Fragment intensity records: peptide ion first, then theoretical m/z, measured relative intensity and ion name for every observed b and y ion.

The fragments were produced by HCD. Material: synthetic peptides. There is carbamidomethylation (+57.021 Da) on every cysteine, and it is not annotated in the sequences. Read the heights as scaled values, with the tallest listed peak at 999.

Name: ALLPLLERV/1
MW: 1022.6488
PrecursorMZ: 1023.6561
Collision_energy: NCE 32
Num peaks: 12
185.13 217 b2
274.19 999 y2
298.21 304 b3
395.27 521 b4
403.23 152 y3
508.35 586 b5
516.31 130 y4
621.43 348 b6
726.45 521 y6
750.48 174 b7
839.53 174 y7
906.58 782 b8

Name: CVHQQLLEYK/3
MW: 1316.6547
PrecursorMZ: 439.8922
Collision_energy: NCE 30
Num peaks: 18
147.11 529 y1
199.09 20 b3(2+)
263.12 140 b4(2+)
276.66 50 y4(2+)
310.18 999 y2
327.14 200 b5(2+)
383.69 40 b6(2+)
397.17 360 b3
439.22 300 y3
525.22 330 b4
529.79 300 y8(2+)
552.30 659 y4
653.28 470 b5
665.39 180 y5
766.37 190 b6
793.45 20 y6
879.45 20 b7
921.50 20 y7

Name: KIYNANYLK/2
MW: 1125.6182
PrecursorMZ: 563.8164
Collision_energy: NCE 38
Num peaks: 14
147.11 863 y1
242.19 318 b2
260.20 590 y2
405.25 136 b3
423.26 545 y3
519.29 91 b4
537.30 409 y4
590.33 227 b5
608.34 409 y5
704.37 363 b6
722.38 363 y6
867.44 182 b7
885.45 999 y7
998.53 272 y8

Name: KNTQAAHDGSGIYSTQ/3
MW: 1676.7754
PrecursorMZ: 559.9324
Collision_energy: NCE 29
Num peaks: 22
147.08 999 y1
243.15 20 b2
248.12 430 y2
335.16 70 y3
376.20 30 b7(2+)
433.71 40 b8(2+)
462.22 30 b9(2+)
498.22 20 y4
505.74 40 b10(2+)
534.25 470 b11(2+)
543.29 20 b5
590.79 979 b12(2+)
611.30 10 y5
614.33 30 b6
672.32 500 b13(2+)
715.84 160 b14(2+)
751.38 30 b7
766.36 70 b15(2+)
866.41 20 b8
1010.47 10 b10
1067.49 30 b11
1180.57 50 b12

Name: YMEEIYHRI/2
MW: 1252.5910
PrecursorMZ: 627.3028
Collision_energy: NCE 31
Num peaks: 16
288.20 140 y2
294.67 30 y4(2+)
295.11 240 b2
415.73 20 y6(2+)
424.15 120 b3
425.26 210 y3
480.25 80 y7(2+)
545.77 130 y8(2+)
553.20 110 b4
561.76 40 b8(2+)
588.33 569 y4
666.28 30 b5
701.41 350 y5
830.45 490 y6
959.49 999 y7
1090.54 230 y8

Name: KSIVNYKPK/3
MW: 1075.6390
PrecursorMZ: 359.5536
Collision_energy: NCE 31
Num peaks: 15
147.11 333 y1
216.13 53 b2
244.17 999 y2
268.17 70 y4(2+)
325.19 53 y5(2+)
329.22 298 b3
372.26 263 y3
374.72 105 y6(2+)
428.29 105 b4
474.78 53 y8(2+)
535.32 316 y4
542.33 35 b5
649.37 386 y5
705.39 18 b6
748.44 386 y6

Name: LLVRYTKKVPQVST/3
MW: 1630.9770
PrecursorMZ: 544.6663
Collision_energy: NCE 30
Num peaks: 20
120.07 380 y1
207.10 490 y2
227.18 140 b2
306.17 20 y3
482.34 20 b4
501.83 90 b8(2+)
531.28 90 y5
551.36 270 b9(2+)
599.89 50 b10(2+)
645.41 20 b5
663.92 659 b11(2+)
703.41 160 y12(2+)
713.45 999 b12(2+)
746.46 40 b6
756.97 310 b13(2+)
758.44 20 y7
759.95 80 y13(2+)
874.55 60 b7
1002.65 20 b8
1101.71 60 b9

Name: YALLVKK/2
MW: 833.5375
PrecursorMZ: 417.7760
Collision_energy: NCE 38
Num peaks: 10
147.11 480 y1
235.11 789 b2
275.21 999 y2
300.73 50 y5(2+)
336.24 20 y6(2+)
348.19 190 b3
374.28 519 y3
487.36 430 y4
600.44 569 y5
671.48 460 y6

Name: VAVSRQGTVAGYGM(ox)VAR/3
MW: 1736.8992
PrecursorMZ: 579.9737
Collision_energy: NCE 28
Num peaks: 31
171.11 390 b2
175.12 60 y1
246.16 50 y2
270.18 50 b3
275.14 30 y5(2+)
345.22 60 y3
356.68 160 y6(2+)
385.19 90 y7(2+)
400.22 200 b8(2+)
420.71 130 y8(2+)
449.76 80 b9(2+)
470.24 30 y9(2+)
485.28 190 b10(2+)
492.26 70 y4
513.31 30 b5
513.79 30 b11(2+)
549.28 609 y5
641.37 20 b6
691.35 50 y13(2+)
698.39 40 b7
712.34 260 y6
734.87 390 y14(2+)
769.37 959 y7
784.40 999 y15(2+)
799.44 539 b8
819.92 529 y16(2+)
840.40 569 y8
898.51 280 b9
939.47 70 y9
969.55 130 b10
1026.57 190 b11

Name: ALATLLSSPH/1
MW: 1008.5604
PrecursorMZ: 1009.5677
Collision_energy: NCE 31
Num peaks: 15
156.08 400 y1
185.13 60 b2
253.13 999 y2
256.17 50 b3
340.16 220 y3
357.21 240 b4
427.19 400 y4
470.30 280 b5
540.28 200 y5
583.38 120 b6
653.36 80 y6
670.41 30 b7
754.41 70 y7
757.45 30 b8
825.45 30 y8